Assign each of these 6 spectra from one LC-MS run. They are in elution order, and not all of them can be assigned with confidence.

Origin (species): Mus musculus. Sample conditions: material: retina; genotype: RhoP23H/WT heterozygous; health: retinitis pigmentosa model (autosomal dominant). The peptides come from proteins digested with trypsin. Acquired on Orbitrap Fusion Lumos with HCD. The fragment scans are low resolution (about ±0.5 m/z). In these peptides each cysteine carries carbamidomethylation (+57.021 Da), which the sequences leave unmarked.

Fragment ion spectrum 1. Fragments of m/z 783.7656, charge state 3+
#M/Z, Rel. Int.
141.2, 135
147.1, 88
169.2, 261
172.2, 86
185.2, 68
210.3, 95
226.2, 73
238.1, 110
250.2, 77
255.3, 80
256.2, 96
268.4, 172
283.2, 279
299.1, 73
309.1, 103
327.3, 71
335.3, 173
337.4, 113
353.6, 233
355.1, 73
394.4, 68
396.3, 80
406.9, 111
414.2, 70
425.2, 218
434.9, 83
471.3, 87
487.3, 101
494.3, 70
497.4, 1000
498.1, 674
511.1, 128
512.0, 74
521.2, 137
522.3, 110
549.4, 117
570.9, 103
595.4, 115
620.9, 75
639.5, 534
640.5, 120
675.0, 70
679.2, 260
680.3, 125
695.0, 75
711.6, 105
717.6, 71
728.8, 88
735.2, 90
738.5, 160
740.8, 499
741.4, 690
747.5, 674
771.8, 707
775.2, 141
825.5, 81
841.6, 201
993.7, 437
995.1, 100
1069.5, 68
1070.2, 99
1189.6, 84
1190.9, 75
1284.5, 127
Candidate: GAPSTGPAPAPGPTPVPASVPRPAAK picked at isotope +1, 0.25
Explained peaks:
| m/z | ion |
|---|---|
| 147.1 | y1 |
| 738.5 | y7 |
| 825.5 | y8 |
| 993.7 | y10 |
| 497.4 | y10^2+ |
| 1189.6 | y12 |
| 595.4 | y12^2+ |
| 771.8 | y16^2+ |
| 570.9 | y18^3+ |
| 740.8 | y24^3+ |
| 226.2 | b3 |
| 414.2 | b5 |
| 471.3 | b6 |
| 396.3 | b5-H2O |
| 639.5 | y6 or b8 |

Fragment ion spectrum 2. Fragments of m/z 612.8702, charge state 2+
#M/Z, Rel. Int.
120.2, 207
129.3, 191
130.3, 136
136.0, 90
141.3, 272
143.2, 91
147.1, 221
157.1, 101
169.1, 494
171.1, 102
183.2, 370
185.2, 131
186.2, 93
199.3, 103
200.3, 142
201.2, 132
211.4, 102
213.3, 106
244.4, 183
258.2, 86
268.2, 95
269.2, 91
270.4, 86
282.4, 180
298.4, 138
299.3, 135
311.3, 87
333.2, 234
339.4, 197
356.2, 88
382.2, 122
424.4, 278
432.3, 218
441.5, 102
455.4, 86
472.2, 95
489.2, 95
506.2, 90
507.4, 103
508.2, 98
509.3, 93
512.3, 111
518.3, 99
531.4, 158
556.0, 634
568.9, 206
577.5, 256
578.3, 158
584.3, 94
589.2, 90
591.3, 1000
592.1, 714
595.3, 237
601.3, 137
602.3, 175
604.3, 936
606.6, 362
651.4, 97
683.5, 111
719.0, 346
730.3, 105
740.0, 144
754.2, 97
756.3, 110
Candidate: unassigned

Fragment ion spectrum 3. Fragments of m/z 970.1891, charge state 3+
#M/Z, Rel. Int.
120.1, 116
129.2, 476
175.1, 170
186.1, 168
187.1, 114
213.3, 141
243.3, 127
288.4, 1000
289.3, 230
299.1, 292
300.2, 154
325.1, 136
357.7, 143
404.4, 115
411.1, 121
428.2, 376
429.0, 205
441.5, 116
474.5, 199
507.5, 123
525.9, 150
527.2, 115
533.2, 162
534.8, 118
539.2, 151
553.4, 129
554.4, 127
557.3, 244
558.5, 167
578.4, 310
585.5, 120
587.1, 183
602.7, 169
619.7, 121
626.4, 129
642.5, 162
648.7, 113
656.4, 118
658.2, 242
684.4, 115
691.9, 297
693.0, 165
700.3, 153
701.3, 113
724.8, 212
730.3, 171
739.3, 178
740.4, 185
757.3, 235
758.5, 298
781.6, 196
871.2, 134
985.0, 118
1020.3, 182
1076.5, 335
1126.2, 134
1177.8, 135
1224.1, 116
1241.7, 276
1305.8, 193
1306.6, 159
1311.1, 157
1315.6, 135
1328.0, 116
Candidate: LGKEETVLATVQALQTASHLSQ[Deamidated]QADLR, 0.55 / LGKEETVLATVQALQTASHLSQQ[Deamidated]ADLR, 0.20
The site of the modification is ambiguous.
Explained peaks for the leading candidate:
| m/z | ion |
|---|---|
| 175.1 | y1 |
| 288.4 | y2 |
| 534.8 | y9^2+ |
| 578.4 | y10^2+ |
| 985.0 | y18^2+ |
| 1020.3 | y19^2+ |
| 1076.5 | y20^2+ |
| 1126.2 | y21^2+ |
| 1305.8 | y24^2+ |
| 299.1 | b3 |
| 428.2 | b4 |
| 557.3 | b5 |
| 658.2 | b6 |
| 757.3 | b7 |
| 1311.1 | b25^2+ |
| 539.2 | b5-H2O |
| 739.3 | b7-H2O |
| 740.4 | b7-NH3 |

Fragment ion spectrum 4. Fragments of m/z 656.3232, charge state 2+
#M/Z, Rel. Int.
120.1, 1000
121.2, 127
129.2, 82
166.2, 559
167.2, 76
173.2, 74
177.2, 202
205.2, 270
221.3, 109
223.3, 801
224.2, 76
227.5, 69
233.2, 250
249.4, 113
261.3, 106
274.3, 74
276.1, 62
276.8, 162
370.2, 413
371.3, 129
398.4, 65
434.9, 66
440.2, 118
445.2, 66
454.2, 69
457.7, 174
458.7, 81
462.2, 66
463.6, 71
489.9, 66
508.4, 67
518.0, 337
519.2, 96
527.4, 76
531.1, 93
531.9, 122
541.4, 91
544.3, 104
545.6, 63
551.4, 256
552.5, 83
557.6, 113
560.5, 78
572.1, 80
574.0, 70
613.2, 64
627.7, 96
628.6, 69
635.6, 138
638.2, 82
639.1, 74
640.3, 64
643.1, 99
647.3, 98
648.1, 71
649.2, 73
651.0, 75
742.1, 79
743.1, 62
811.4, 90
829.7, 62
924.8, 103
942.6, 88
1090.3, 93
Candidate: LFQEHSSIFGF, 0.99
Mods: none
Share of listed intensity explained: 42%
Cleavages seen: 5 of 10
Protein: Guanylate kinase (Guk1, Q64520)
Protein's organism: Mus musculus
Explained peaks:
| m/z | ion |
|---|---|
| 166.2 | y1 |
| 223.3 | y2 |
| 370.2 | y3 |
| 462.2 | y8^2+ |
| 261.3 | b2 |
| 942.6 | b8 |
| 205.2 | y2-H2O |
| 811.4 | b7-H2O |
| 233.2 | a2 |
| 647.3 | precursor-H2O^2+ |
| 120.1 | F immonium |

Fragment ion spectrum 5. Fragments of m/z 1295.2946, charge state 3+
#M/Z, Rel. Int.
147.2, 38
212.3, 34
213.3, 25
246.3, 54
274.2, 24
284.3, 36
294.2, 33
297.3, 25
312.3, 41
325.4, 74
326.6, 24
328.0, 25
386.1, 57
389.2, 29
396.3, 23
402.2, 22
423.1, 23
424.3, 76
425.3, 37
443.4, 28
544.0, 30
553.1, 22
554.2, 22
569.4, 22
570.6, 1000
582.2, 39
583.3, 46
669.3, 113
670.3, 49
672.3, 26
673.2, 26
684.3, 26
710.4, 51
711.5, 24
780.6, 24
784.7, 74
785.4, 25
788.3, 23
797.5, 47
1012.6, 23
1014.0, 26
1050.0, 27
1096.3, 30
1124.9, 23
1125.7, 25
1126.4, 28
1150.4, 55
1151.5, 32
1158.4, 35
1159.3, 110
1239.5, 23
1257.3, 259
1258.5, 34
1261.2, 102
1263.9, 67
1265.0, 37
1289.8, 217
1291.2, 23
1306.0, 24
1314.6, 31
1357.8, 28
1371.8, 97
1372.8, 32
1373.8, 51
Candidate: QTRPVQSWLCDPDAMEQ[Deamidated]GDTPLTMLQSQVPNIVK, 0.60 / QTRPVQSWLCDPDAMEQGDTPLTMLQSQVPNIVK picked at isotope +1, 0.15 / QTRPVQ[Deamidated]SWLCDPDAMEQGDTPLTMLQSQVPNIVK, 0.05
Explained peaks for the leading candidate:
| m/z | ion |
|---|---|
| 147.2 | y1 |
| 246.3 | y2 |
| 570.6 | y5 |
| 669.3 | y6 |
| 1012.6 | y9 |
| 1125.7 | y10 |
| 1357.8 | y12 |
| 1050.0 | y19^2+ |
| 1257.3 | y23^2+ |
| 386.1 | b3 |
| 710.4 | b6 |
| 1371.8 | b11 |
| 1159.3 | b20^2+ |
| 1289.8 | precursor-H2O^3+ |
| 670.3 | y6 13C |
| 711.5 | b6 13C |
| 1372.8 | b11 13C |

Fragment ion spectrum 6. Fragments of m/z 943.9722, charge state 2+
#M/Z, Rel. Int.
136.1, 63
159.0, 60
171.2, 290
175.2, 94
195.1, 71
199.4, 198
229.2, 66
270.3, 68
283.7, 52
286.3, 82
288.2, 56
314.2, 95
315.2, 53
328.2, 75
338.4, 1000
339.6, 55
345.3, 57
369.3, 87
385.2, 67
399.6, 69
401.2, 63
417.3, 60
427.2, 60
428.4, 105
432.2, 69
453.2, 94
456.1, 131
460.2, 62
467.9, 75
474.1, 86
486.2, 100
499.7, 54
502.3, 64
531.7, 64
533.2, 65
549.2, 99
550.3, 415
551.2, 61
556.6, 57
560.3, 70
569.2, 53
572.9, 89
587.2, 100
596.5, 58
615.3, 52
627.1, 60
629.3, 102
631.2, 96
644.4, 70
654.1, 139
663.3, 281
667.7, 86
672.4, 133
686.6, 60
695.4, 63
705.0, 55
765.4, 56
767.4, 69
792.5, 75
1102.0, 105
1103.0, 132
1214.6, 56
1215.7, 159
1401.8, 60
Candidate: VVEGTWIFYELPN[Deamidated]YR, 0.99
Mods: deamidation on N13
Share of listed intensity explained: 51%
Cleavages seen: 11 of 14
Protein: Gamma-crystallin S (Crygs, O35486)
Protein's organism: Mus musculus
Explained peaks:
| m/z | ion |
|---|---|
| 175.2 | y1 |
| 338.4 | y2 |
| 453.2 | y3 |
| 550.3 | y4 |
| 663.3 | y5 |
| 792.5 | y6 |
| 1215.7 | y9 |
| 1401.8 | y10 |
| 199.4 | b2 |
| 328.2 | b3 |
| 385.2 | b4 |
| 486.2 | b5 |
| 672.4 | b6 |
| 533.2 | y4-NH3 |
| 767.4 | b7-H2O |
| 171.2 | a2 |
| 644.4 | a6 |
| 136.1 | Y immonium |
| 159.0 | W immonium |
| 551.2 | y4 13C |